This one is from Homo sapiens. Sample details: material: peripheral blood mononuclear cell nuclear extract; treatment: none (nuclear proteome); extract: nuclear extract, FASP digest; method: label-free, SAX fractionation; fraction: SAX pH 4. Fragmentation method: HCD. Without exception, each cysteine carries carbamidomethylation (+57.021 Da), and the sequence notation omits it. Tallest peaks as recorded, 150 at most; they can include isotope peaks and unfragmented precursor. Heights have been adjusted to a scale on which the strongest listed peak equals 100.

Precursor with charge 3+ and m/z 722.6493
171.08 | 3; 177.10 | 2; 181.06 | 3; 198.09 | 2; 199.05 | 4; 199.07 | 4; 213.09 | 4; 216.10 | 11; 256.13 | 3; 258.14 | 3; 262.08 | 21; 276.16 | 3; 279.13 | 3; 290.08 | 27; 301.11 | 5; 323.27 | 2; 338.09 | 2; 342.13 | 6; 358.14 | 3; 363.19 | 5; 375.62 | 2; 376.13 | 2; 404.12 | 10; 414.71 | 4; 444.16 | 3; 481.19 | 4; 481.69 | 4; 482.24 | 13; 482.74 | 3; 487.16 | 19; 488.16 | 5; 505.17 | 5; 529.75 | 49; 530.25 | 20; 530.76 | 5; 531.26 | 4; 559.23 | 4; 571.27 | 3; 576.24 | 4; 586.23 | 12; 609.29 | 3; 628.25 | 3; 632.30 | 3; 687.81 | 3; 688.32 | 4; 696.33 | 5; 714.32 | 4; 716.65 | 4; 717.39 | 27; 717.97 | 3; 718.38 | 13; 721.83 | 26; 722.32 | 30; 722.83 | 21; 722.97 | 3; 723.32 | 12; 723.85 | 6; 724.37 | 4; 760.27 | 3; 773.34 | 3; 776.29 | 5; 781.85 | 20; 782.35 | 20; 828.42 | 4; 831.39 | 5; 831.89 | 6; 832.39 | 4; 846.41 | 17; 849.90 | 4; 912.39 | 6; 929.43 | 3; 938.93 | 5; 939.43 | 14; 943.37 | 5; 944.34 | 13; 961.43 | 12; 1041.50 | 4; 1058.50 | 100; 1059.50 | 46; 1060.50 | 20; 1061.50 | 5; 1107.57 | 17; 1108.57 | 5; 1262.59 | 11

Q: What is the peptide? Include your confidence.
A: CENTVGDQGFPDEPKESEK
Probability correct: 99%

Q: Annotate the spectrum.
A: 1058.50 y9, 529.75 y9^2, 1059.50 y9 iso1, 290.08 b2, 717.39 y6, 262.08 a2, 530.25 y9^2 iso1, 781.85 y14^2, 1060.50 y9 iso2, 782.35 y14^2 iso1, 487.16 b4-H2O, 846.41 y7, 944.34 b9-NH3, 961.43 y8, 586.23 b5-H2O, 1262.59 y11, 216.10 int NT, 404.12 b3, 342.13 int PDE, 831.89 y15^2 iso1, 301.11 int GDQ, 530.76 y9^2 iso2, 488.16 b4-H2O iso1, 505.17 b4, 776.29 b7, 1061.50 y9 iso3, 831.39 y15^2, 938.93 y17^2, 943.37 b9-H2O, 363.19 y3, 531.26 y9^2 iso3, 213.09 int PD, 832.39 y15^2 iso2, 828.42 y7-H2O, 716.65 precursor-H2O^3, 414.71 y7-H2O^2, 773.34 y14-NH3^2, 358.14 int GDQG, 571.27 int PKESE, 258.14 y2-H2O, 276.16 y2, 198.09 int NT-H2O

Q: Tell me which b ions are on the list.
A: b2, b3, b4 and b7.

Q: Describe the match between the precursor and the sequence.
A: The calculated m/z is 722.6479, so the error is +1.9 ppm.

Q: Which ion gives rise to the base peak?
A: The peak at m/z 1058.50 is assigned to y9, which represents the last 9 residues (PDEPKESEK), charge 1+.